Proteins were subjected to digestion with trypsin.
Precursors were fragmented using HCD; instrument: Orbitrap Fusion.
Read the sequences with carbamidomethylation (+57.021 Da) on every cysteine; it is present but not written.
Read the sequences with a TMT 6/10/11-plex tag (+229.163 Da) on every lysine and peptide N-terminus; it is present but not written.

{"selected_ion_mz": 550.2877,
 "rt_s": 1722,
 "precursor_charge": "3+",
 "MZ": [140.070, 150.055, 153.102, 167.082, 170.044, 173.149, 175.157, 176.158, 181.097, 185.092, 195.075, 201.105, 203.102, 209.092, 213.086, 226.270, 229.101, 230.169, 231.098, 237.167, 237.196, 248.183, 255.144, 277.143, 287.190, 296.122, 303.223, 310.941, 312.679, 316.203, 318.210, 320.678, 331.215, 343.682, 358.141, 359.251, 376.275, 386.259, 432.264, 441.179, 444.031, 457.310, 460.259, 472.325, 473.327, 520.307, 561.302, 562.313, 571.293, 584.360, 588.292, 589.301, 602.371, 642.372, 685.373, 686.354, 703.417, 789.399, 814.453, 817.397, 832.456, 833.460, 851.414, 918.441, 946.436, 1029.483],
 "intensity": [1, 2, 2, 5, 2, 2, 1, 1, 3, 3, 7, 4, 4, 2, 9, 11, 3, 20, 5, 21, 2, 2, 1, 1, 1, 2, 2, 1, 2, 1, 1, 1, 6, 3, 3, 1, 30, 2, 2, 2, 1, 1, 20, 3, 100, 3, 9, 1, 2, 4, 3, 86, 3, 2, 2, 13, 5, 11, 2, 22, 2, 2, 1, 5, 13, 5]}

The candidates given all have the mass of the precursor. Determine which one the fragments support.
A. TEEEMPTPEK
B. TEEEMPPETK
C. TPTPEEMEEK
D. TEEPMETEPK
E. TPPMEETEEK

Pick D, TEEPMETEPK. Series b and y, matched ions: 7 for A, 6 for B, 2 for C, 12 for D and 2 for E.

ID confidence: 99%
Annotated peaks: 376.275: y1+, 473.327: y2+, 237.167: y2++, 602.371: y3+, 703.417: y4+, 832.456: y5+, 331.215: b1+, 460.259: b2+, 589.301: b3+, 686.354: b4+, 817.397: b5+, 946.436: b6+, 359.251: y1-NH3+, 584.360: y3-H2O+, 814.453: y5-H2O+, 571.293: b3-H2O+, 1029.483: b7-H2O+, 303.223: a1+, 432.264: a2+, 561.302: a3+, 789.399: a5+, 918.441: a6+, 201.105: internal PM-CO, 203.102: internal ET-CO, 213.086: internal ET-H2O, 229.101: internal PM, 231.098: internal ET, 358.141: internal EPM, 230.169: cleaved tag